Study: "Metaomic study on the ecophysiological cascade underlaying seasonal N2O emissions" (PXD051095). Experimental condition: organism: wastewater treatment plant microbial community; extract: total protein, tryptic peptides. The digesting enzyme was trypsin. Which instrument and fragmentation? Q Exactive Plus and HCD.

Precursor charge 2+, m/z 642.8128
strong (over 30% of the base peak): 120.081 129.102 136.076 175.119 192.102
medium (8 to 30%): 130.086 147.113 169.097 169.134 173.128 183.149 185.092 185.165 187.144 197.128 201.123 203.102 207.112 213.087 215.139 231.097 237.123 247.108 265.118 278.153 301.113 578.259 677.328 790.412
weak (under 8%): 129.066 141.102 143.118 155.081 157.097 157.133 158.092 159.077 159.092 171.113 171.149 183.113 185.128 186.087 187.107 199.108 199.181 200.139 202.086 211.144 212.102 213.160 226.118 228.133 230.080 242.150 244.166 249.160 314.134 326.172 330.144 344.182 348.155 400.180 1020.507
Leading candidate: YTTEIIGNDMK
Confidence: very strong, 99%
Calculated monoisotopic mass: 1283.6068 Da
Error: +3.3 ppm
Matched intensity: 42%
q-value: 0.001
Protein: Single-stranded DNA-binding protein (ssb, A0A080LSC8)
Assignments: 129.102: y1-H2O, 130.086: y1-NH3, 136.076: imm(Y), 147.113: y1, 237.123: a2, 247.108: b2-H2O, 265.118: b2, 278.153: y2, 326.172: internal TEI-H2O, 344.182: internal TEI, 348.155: b3-H2O, 400.180: internal IGND, 677.328: y6, 790.412: y7, 1020.507: y9